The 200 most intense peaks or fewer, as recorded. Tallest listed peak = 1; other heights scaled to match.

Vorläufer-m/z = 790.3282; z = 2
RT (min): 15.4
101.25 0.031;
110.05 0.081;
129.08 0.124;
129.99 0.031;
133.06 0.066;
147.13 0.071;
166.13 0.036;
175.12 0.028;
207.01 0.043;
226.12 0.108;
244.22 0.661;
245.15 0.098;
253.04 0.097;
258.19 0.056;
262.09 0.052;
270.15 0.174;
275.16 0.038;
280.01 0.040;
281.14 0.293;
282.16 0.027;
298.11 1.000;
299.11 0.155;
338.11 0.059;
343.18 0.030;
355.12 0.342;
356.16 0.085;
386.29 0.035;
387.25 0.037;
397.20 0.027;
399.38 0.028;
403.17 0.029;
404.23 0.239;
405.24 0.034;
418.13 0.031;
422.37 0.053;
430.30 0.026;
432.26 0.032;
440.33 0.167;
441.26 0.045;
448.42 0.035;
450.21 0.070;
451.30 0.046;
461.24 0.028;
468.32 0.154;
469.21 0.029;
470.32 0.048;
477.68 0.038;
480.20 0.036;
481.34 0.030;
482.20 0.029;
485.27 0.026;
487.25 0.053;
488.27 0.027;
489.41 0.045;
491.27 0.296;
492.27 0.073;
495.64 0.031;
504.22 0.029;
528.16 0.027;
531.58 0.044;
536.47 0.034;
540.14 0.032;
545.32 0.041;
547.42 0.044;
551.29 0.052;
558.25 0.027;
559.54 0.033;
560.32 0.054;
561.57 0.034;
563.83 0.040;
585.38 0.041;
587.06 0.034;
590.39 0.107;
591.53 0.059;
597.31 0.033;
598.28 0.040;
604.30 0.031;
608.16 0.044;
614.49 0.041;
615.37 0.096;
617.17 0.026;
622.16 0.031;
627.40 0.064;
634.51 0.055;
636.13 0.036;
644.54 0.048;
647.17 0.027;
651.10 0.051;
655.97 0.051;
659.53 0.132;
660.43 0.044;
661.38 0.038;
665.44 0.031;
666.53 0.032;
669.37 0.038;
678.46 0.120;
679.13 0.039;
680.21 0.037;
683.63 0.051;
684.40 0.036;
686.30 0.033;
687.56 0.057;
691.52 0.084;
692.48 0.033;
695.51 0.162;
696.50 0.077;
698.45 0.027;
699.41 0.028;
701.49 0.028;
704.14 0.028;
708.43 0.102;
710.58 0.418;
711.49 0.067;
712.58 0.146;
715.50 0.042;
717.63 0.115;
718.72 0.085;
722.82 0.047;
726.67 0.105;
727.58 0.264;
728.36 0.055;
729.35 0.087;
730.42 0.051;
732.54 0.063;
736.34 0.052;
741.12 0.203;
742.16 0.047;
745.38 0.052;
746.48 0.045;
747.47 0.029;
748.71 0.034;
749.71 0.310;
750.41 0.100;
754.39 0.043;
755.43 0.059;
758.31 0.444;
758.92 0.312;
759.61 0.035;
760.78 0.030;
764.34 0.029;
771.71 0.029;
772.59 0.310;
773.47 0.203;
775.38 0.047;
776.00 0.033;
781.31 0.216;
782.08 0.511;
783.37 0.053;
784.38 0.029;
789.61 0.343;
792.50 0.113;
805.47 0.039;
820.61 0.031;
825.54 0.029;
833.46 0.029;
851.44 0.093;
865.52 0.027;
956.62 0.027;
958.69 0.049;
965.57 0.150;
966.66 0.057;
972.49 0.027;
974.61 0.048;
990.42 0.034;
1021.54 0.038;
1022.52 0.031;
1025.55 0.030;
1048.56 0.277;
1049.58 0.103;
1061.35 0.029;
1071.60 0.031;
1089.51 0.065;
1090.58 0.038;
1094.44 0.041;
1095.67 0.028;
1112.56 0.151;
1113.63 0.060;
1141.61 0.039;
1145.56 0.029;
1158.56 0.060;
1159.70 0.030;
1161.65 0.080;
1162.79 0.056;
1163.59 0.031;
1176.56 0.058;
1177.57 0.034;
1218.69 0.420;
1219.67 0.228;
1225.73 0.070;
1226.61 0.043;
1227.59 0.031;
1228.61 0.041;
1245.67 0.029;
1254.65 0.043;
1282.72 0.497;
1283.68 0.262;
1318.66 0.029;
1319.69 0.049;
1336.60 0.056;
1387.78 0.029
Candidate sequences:
- C[Carbamidomethyl]HGIM[Oxidation]NC[Carbamidomethyl]TVSC[Carbamidomethyl]PK - 99%
Modified residues: carbamidomethylation on C1, oxidation on M5, carbamidomethylation on C7 and carbamidomethylation on C11 | Formula: C61H102N20O21S4 | Calculated monoisotopic mass: 1578.6411 Da | Backbone bonds with an ion: 12 of 12 | Source protein: Succinate dehydrogenase [ubiquinone] iron-sulfur subunit, mitochondrial (TGME49_215280, A0A125YH79) | Species: Toxoplasma gondii | Neutral mass: 1578.642 Da | Order taken from the database: none
Annotation: immonium H at 110.05, y1-H2O at 129.08, a1 at 133.06, y1 at 147.13, y2-H2O at 226.12, y2 at 244.22, a2 at 270.15, b2-NH3 at 281.14, b2 at 298.11, b3 at 355.12, b3 iso1 at 356.16, y3-NH3 at 387.25, y3 at 404.23, y3 iso1 at 405.24, a4 at 440.33, b4-H2O at 450.21, b4 at 468.32, b4 iso1 at 469.21, y4 at 491.27, y4 iso1 at 492.27, y5 at 590.39, b5-H2O at 597.31, b5 at 615.37, y6 at 691.52, y6 iso1 at 692.48, y12(2+) at 710.58, b6 at 729.35, b6 iso1 at 730.42, prec-H2O(2+) at 781.31, y7 at 851.44, y8 at 965.57, y8 iso1 at 966.66, b8 at 990.42, b9 at 1089.51, b9 iso1 at 1090.58, y9-H2O at 1094.44, y9 at 1112.56, y9 iso1 at 1113.63, b10 at 1176.56, b10 iso1 at 1177.57, y11 at 1282.72, y11 iso1 at 1283.68, b11 at 1336.60

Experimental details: Organism of origin: Toxoplasma gondii. Proteolytic enzyme: trypsin. For these measurements the instrument was Orbitrap Eclipse. Low-resolution MS/MS; allow 0.5 m/z on fragment masses.